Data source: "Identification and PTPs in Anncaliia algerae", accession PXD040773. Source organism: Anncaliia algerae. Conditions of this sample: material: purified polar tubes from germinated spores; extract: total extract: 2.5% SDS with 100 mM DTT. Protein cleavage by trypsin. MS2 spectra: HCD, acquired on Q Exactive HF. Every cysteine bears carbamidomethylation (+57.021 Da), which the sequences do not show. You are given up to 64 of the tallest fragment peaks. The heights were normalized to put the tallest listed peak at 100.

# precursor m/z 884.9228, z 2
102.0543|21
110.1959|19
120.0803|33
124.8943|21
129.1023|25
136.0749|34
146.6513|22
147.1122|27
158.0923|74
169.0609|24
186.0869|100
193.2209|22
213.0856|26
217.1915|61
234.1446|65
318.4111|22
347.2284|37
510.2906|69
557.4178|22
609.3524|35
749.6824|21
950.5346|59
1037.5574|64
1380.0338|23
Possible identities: {"NADSSEQSPLMVYISK": 0.99}
PTMs: none
Chemical formula: C75H121N19O28S
Monoisotopic mass: 1767.8349 Da
Explained intensity: 68%
Bond coverage: 8 of 15
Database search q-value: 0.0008
Source protein: Elongation factor 2 (H312_02739, A0A059EXU3)
Location: 380-395
Neutral mass: 1767.831 Da
Order taken from the database: N1-A2, D3-Q7, P9-M11
Marked peaks: 147.1122 [y1+ +K] | 234.1446 [y2+ +S] | 347.2284 [y3+ +I] | 510.2906 [y4+ +Y] | 609.3524 [y5+ +V] | 950.5346 [y8+ +PLM] | 1037.5574 [y9+ +S] | 186.0869 [b2+ +NA] | 129.1023 [y1-H2O+] | 169.0609 [b2-NH3+] | 158.0923 [a2+] | 102.0543 [imm(E)] | 136.0749 [imm(Y)]